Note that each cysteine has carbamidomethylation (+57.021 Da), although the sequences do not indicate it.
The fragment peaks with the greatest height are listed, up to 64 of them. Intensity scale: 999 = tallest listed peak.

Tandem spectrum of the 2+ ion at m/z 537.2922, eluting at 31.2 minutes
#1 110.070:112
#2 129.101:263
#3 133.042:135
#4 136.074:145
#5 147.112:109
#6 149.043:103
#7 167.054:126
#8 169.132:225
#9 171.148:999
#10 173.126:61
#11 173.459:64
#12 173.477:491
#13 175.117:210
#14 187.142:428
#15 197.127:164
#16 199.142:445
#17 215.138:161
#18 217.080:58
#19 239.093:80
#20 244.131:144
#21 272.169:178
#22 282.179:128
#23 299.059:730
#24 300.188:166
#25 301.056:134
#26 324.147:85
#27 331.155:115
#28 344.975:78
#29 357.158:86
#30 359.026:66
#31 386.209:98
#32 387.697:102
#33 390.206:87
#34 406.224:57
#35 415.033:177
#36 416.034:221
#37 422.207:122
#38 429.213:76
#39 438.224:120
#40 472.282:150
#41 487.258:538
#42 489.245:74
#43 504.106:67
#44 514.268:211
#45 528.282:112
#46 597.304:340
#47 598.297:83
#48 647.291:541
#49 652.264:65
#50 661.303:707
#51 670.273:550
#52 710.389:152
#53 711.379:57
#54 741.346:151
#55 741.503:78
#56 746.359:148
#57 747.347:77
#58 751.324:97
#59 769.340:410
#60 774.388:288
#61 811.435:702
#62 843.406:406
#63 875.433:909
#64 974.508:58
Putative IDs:
  VVTIM(ox)QNPR - secure
Mods: oxidation on M5; Monoisotopic mass: 1072.5699 Da; Mass error: -0.1 ppm; Explained intensity: 43%; Source protein: Small ribosomal subunit protein uS13 (ROHU_027140, A0A498MD37); Location: 67-75
Assigned peaks: 171.15 a2+ | 875.43 y7+ | 661.30 y5+ | 811.44 y7-CH4SO+ | 199.14 b2+ | 597.30 y5-CH4SO+ | 774.39 y6+ | 514.27 y4+ | 175.12 y1+ | 272.17 y2+ | 300.19 b3+ | 710.39 y6-CH4SO+ | 282.18 b3-H2O+ | 438.22 y7++ | 331.16 y5++ | 528.28 prec-H2O++ | 387.70 y6++ | 386.21 y3+ | 429.21 y7-H2O++ | 974.51 y8+ | 406.22 y7-CH4SO++
Likely also present: HSQTTDVPVCPGGTR/3 at m/z 537.92, with 390.21 y4+ | 487.26 y5+ | 647.29 y6+ | 670.27 b6+ | 746.36 y7+ | 769.34 b7+ | 843.41 y8+

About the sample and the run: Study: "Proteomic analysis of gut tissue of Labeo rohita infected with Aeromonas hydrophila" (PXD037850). Sample origin: Labeo rohita. The sample: material: intestine tissue; treatment: vehicle (PBS injection); time: 48 hours post infection. The digest was prepared with trypsin. Fragmentation by HCD; spectra measured on Orbitrap Fusion.